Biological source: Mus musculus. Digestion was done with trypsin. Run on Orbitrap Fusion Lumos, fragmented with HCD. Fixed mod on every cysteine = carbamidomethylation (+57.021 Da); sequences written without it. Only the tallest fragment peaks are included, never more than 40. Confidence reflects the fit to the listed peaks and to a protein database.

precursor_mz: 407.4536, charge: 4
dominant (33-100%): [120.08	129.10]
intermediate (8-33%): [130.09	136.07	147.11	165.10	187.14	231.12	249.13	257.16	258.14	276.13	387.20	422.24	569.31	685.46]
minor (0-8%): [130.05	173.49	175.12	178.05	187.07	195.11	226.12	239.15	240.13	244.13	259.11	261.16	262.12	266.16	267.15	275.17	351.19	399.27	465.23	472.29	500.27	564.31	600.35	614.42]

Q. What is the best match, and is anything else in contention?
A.
  KHSFKDEGEFFQK: high, 99%

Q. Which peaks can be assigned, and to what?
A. 120.08 is imm F, 129.10 is y1-H2O, 147.11 is y1, 258.14 is y2-NH3, 422.24 is y3, 130.09 is y1-NH3, 257.16 is y2-H2O, 249.13 is b2-NH3, 276.13 is int(FQ), 569.31 is y4, 266.16 is b2, 275.17 is y2, 465.23 is b8²⁺, 500.27 is b4, 244.13 is int(KD), 187.07 is int(EG)

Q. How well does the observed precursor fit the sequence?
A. With a calculated m/z of 407.4532, the error comes to +0.9 ppm.

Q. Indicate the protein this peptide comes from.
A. Guanylate-binding protein 5 (Gbp5, Q8CFB4), residues 369 to 381.

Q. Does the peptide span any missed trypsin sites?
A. 2 (after K1 and K5).